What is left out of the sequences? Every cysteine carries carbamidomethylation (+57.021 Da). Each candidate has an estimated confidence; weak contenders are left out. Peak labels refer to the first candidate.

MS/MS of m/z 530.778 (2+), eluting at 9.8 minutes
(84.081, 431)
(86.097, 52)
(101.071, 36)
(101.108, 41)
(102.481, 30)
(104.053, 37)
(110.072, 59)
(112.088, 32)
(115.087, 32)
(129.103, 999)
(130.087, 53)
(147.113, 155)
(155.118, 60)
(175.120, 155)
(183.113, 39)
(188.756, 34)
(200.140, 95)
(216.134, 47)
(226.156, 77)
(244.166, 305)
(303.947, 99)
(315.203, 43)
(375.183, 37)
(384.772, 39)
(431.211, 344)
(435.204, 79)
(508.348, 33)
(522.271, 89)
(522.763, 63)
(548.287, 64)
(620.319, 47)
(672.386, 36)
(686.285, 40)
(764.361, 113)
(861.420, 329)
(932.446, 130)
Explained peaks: 147.11 [y1], 435.20 [y3], 548.29 [y4], 764.36 [y6], 861.42 [y7], 431.21 [y7(2+)], 932.45 [y8], 200.14 [b2], 129.10 [y1-H2O], 130.09 [y1-NH3], 183.11 [b2-NH3], 101.11 [a1], 84.08 [immonium K-NH3], 86.10 [immonium L/I], 101.07 [immonium Q]
Candidate: KAPSEICQK, almost certain, 99%
Modifications: only the fixed ones
Calculated mass: 1059.5383 Da
Bonds covered: 6 of 8
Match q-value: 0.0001

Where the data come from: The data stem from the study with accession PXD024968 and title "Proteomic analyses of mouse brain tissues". Biological source: Mus musculus. Cleavage enzyme: trypsin. Fragmentation: HCD; instrument: Q Exactive HF.